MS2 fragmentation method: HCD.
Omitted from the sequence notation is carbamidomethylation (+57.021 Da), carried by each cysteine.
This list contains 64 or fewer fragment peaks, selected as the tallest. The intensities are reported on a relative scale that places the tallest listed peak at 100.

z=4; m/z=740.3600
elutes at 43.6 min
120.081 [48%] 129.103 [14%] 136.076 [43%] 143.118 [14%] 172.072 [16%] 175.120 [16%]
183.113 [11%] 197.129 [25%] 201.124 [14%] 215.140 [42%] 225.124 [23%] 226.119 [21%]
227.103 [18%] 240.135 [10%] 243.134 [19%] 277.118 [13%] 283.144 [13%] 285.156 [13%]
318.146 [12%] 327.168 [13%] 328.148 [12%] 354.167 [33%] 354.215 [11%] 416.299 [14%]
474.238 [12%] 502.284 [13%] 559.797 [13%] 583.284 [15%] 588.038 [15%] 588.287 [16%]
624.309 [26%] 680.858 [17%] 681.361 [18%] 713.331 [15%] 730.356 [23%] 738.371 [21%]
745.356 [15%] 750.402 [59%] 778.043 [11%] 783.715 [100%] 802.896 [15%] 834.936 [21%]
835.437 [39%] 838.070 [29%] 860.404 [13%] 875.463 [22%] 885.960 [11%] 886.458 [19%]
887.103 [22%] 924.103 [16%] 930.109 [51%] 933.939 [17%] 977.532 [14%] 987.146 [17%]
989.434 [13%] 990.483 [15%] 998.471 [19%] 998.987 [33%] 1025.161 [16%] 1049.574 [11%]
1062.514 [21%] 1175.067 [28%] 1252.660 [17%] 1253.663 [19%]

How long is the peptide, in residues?
24 amino acid residues.

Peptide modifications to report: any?
No modification to report.

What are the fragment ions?
* 175.120 = y1
* 416.299 = y3
* 875.463 = y7
* 502.284 = y8^2+
* 559.797 = y9^2+
* 680.858 = y11^2+
* 738.371 = y12^2+
* 802.896 = y13^2+
* 860.404 = y14^2+
* 933.939 = y15^2+
* 998.471 = y16^2+
* 1062.514 = y17^2+
* 1175.067 = y19^2+
* 783.715 = y19^3+
* 838.070 = y20^3+
* 887.103 = y21^3+
* 930.109 = y22^3+
* 143.118 = a2
* 215.140 = internal IE-CO
* 225.124 = internal IE-H2O
* 226.119 = internal PQ
* 243.134 = internal IE
* 277.118 = internal EF
* 354.215 = internal PQK
* 745.356 = internal PQKEFD
* 120.081 = imm(F)
* 136.076 = imm(Y)
* 681.361 = y11^2+ isotope

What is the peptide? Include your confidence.
GIEFYPQKEFDEDLEDKTENDKIR
Match probability: 0.99
Other candidates: -
Likely interfering peptide: QQPTQFINPETPGYVGFANLPNQVHR, 4+, precursor 738.88. Ions: b5 583.284, b6 730.356, y6 750.402, y8 977.532, y11 1252.660